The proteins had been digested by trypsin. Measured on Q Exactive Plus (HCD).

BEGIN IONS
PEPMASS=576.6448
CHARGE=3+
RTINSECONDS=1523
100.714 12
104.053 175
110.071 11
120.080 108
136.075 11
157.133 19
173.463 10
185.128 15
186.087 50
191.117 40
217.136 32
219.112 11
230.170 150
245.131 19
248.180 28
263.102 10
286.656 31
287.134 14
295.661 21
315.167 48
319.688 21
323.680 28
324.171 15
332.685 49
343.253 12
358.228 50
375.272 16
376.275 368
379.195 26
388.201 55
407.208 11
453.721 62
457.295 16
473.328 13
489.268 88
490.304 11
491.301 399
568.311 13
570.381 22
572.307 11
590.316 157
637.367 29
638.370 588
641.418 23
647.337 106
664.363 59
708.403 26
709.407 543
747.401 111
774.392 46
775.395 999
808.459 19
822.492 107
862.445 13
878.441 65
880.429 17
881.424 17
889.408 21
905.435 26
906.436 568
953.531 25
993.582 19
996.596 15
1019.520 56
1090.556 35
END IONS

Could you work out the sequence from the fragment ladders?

The precursor appears at m/z 576.6448 with charge 3+; its neutral mass is 1726.913 Da.

y series from the C-terminal end, starting value H2O + H+ (19.018):
y1 376.275: +357.257 = K(+229.16)
y2 491.301: +115.026 = D
y3 638.370: +147.069 = F
y4 709.407: +71.037 = A
y5 822.492: +113.085 = L/I
y6 953.531: +131.039 = M
Gap between the last y ion and the whole peptide (MH+): 774.39 = a gap that this step does not resolve

Reading from the N-terminal end, the b series starts at a proton (1.007):
b1 358.228: +357.221 = Q with the terminal +229.16
b2 489.268: +131.040 = M
b3 590.316: +101.048 = T
b4 647.337: +57.021 = G
b5 775.395: +128.058 = Q
b6 906.436: +131.041 = M
b7 1019.520: +113.084 = L/I
b8 1090.556: +71.036 = A
The whole peptide (MH+ - H2O) lies 619.35 above the last b ion, matching a gap that this step does not resolve

It matches [TMT6plex]-QMTGQMLAFDK[TMT6plex], which is 1726.915 Da by calculation. These steps cannot tell L from I.

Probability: 0.99
Ions assigned: {"775.395": "b5", "638.370": "y3", "906.436": "b6", "709.407": "y4", "491.301": "y2", "376.275": "y1", "104.053": "M immonium", "590.316": "b3", "230.170": "tag ion", "747.401": "a5", "120.080": "F immonium", "822.492": "y5", "647.337": "b4", "489.268": "b2", "878.441": "a6", "1019.520": "b7", "186.087": "int GQ", "358.228": "b1", "191.117": "int AF-28", "1090.556": "b8", "217.136": "int ML-28", "953.531": "y6", "319.688": "y3^2+", "889.408": "b6-17", "245.131": "int ML", "157.133": "int LA-28", "185.128": "int LA", "287.134": "int TGQ", "219.112": "int AF", "572.307": "b3-18", "263.102": "int FD"}